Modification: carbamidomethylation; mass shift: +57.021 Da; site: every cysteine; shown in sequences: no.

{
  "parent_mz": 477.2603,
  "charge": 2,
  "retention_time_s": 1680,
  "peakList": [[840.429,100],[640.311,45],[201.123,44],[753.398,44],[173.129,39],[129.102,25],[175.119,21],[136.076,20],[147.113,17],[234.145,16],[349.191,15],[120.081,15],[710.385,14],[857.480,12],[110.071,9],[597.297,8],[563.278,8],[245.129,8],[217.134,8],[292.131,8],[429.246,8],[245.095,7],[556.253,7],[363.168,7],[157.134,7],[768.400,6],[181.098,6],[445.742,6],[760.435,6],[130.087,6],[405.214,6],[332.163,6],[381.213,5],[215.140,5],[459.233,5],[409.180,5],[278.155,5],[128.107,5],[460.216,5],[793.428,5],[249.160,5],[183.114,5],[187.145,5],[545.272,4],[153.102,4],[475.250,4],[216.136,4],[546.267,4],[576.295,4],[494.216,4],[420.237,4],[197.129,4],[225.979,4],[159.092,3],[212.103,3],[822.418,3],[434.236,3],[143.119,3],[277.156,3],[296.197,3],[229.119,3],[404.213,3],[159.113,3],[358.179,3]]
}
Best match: ISIYQAMK
Conf.: 0.50
Competing matches: LSIYQAMK 0.50
Precursor neutral mass: 952.506 Da
Fragment ions (best match):
129.102: y1-H2O
130.087: y1-NH3
136.076: Imm-Y
147.113: y1
173.129: a2
183.114: b2-H2O
201.123: b2
249.160: int IY-CO
277.156: int IY
278.155: y2
292.131: int YQ
296.197: b3-H2O
332.163: y3-NH3
349.191: y3
363.168: int YQA
405.214: int IYQ
640.311: y5
753.398: y6
822.418: y7-H2O
840.429: y7

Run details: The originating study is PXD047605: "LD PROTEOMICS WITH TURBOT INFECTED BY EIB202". organism=Scophthalmus maximus. Sample conditions: material: liver lipid droplets; time: 48 hours post-injection; treatment: PBS injection (control). Digestion enzyme: trypsin. How were the spectra acquired? On Q Exactive HF, using HCD.